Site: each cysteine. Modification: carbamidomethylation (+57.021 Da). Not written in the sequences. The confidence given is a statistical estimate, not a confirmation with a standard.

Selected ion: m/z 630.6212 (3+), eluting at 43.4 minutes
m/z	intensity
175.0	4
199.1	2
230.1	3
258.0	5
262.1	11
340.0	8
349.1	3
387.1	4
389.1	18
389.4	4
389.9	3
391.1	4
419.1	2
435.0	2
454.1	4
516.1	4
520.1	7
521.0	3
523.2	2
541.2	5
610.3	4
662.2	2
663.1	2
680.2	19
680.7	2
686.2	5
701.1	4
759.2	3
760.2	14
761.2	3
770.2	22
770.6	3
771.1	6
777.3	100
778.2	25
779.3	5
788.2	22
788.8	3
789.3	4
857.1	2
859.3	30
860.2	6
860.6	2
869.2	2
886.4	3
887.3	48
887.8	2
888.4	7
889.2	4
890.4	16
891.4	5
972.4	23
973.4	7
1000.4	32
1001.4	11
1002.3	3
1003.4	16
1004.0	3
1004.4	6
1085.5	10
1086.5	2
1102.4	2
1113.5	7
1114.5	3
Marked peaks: {"175.0": "y_1", "262.1": "y_2", "391.1": "y_3", "520.1": "y_4", "680.2": "y_5", "777.3": "y_6", "389.1": "y_6++", "890.4": "y_7", "1003.4": "y_8", "1102.4": "y_9", "454.1": "b_4", "541.2": "b_5", "788.2": "b_7", "887.3": "b_8", "1000.4": "b_9", "1113.5": "b_10", "662.2": "y_5-H2O", "523.2": "b_5-H2O", "770.2": "b_7-H2O", "859.3": "a_8", "972.4": "a_9", "760.2": "y_6-NH3 or a_7", "1085.5": "y_9-NH3 or a_10", "521.0": "y_4 isotope", "778.2": "y_6 isotope", "891.4": "y_7 isotope", "1001.4": "b_9 isotope", "1114.5": "b_10 isotope"}
Match: (pyro)-QRGESCSVLLPCEESR
Match confidence: very strong
Mods: cyclisation to pyroglutamate on the N-terminus
Matched intensity: 78%
Bond coverage: 11 of 15
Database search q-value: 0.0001

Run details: For digestion, trypsin was used. Fragmented by HCD. Fragments were measured at unit resolution, so match them within 0.5 m/z.